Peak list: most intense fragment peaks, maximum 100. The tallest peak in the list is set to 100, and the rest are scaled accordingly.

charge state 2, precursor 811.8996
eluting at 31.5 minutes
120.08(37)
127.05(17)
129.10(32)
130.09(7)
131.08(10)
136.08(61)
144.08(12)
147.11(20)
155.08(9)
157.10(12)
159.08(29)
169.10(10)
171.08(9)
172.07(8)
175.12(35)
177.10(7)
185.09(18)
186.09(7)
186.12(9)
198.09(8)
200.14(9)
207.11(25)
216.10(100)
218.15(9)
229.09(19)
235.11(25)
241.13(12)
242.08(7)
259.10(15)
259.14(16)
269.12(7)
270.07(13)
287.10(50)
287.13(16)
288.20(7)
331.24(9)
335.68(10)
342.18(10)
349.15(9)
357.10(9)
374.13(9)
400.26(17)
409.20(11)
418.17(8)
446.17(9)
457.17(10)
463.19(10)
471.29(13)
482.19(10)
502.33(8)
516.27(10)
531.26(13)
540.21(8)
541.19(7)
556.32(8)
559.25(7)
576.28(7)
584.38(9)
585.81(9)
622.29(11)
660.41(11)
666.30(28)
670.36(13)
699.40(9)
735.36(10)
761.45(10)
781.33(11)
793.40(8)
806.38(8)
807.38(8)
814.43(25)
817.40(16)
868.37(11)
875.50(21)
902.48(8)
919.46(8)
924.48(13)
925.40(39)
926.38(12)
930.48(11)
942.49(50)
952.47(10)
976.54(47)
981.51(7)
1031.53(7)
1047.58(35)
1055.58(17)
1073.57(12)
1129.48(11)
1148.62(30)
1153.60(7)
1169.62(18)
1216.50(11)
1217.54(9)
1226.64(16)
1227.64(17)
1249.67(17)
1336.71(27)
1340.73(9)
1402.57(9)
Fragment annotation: 175.12: y1 +R; 288.20: y2 +L; 502.33: y4 +TI; 660.41: y6 +SA; 761.45: y7 +T; 875.50: y8 +N; 976.54: y9 +T; 1047.58: y10 +A; 1148.62: y11 +T; 1249.67: y12 +T; 1336.71: y13 +S; 172.07: b1 +[Carbamidomethyl]-N; 287.10: b2 +D; 374.13: b3 +S; 270.07: b2-NH3; 357.10: b3-NH3; 457.17: b4-H2O; 144.08: a1; 259.10: a2; 269.12: internal ATN-H2O; 287.13: internal ATN
Potential peptides:
* [Carbamidomethyl]-NDSTTATNTSATILR, 65%
* ND[Carbamidomethyl]STTATNTSATILR, 20%
Too few site-determining ions to place the modification firmly.
Source protein: EF-hand domain-containing protein (PTTT1_LOCUS5590, A0A8J9S0D0); Organism: Phaeodactylum tricornutum; Measured neutral mass: 1621.785 Da

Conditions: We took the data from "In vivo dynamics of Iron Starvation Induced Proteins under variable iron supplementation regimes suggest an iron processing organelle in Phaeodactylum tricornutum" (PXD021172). Sample origin: Phaeodactylum tricornutum. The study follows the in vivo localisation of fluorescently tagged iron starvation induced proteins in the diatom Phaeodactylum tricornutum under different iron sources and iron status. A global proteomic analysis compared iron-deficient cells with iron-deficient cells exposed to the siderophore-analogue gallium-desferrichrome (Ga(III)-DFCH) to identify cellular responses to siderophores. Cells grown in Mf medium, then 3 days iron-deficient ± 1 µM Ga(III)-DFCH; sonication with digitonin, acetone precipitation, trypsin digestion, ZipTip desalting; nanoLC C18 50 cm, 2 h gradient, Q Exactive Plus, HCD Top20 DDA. Experimental condition: material: cells. The sample was digested using trypsin. The instrument was Q Exactive Plus.